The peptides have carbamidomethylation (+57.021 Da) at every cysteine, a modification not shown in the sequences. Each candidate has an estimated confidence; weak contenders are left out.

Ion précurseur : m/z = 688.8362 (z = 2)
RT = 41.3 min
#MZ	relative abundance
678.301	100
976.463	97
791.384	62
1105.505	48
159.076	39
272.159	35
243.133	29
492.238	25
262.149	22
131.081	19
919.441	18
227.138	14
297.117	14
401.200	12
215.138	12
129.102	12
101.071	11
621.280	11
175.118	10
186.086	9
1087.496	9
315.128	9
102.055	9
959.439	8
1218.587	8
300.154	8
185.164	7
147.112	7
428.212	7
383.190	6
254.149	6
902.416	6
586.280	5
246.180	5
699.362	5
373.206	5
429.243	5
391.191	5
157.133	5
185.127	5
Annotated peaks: 101.071 -> immonium Q; 102.055 -> immonium E; 131.081 -> a_2; 157.133 -> internal AL-CO; 159.076 -> b_2; 175.118 -> y_1; 185.127 -> internal AL; 186.086 -> internal GQ; 215.138 -> internal LE-CO; 243.133 -> internal LE; 254.149 -> b_3-H2O; 262.149 -> y_2; 272.159 -> b_3; 297.117 -> internal EGQ-H2O; 300.154 -> internal LEG; 315.128 -> internal EGQ; 373.206 -> a_4; 383.190 -> b_4-H2O; 391.191 -> y_3; 401.200 -> b_4; 428.212 -> internal LEGQ; 492.238 -> y_4; 586.280 -> b_6; 621.280 -> y_5; 678.301 -> y_6; 699.362 -> b_7; 791.384 -> y_7; 902.416 -> y_8-NH3; 919.441 -> y_8; 959.439 -> y_9-NH3; 976.463 -> y_9; 1087.496 -> y_10-H2O; 1105.505 -> y_10; 1218.587 -> y_11
Top candidate: SALEGQLGETESR - 0.99
Formula: C55H93N17O24
Calculated mass: 1375.6579 Da
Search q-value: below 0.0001
From protein: Keratin 97 (LOC115578798, A0A671TRP5)
Location: 306-318
Protein's organism: Sparus aurata

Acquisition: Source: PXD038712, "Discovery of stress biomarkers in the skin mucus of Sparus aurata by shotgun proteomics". Sample source (organism): Sparus aurata. Recorded for this sample: material: skin mucus; treatment: hypoxia. Digested with trypsin. Measured on Q Exactive.